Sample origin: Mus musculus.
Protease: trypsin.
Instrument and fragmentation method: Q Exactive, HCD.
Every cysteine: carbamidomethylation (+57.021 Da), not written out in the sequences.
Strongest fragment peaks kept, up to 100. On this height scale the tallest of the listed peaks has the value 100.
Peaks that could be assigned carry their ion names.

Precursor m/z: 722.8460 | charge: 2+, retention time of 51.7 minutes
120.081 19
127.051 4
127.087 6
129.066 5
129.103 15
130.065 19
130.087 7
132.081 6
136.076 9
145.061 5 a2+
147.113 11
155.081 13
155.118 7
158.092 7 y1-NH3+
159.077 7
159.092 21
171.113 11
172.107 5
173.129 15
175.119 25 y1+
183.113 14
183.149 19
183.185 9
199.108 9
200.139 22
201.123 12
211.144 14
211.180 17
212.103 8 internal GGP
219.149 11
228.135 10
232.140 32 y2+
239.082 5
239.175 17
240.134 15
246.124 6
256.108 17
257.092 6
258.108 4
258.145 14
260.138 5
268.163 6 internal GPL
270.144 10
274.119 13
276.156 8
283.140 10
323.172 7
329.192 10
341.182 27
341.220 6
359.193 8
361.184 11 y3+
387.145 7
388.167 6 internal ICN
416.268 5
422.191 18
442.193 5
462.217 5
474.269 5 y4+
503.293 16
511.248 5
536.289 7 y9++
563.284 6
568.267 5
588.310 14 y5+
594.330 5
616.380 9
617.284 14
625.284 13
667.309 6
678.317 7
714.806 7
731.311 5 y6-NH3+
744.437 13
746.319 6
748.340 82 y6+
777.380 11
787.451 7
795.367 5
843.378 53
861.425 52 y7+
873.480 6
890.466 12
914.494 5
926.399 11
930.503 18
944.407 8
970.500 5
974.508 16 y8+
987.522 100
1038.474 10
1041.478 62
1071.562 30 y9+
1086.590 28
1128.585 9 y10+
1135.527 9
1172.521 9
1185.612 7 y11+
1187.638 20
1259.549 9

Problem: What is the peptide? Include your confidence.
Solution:
#1 GDSGGPLICNIEGR, probability 99%

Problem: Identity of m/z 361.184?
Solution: Peak at m/z 361.184, assigned y3+: the last 3 residues (EGR), charge 1+.

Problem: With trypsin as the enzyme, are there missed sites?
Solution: No site was missed.

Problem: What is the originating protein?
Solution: Urokinase-type plasminogen activator (Plau, P06869), residues 376 to 389.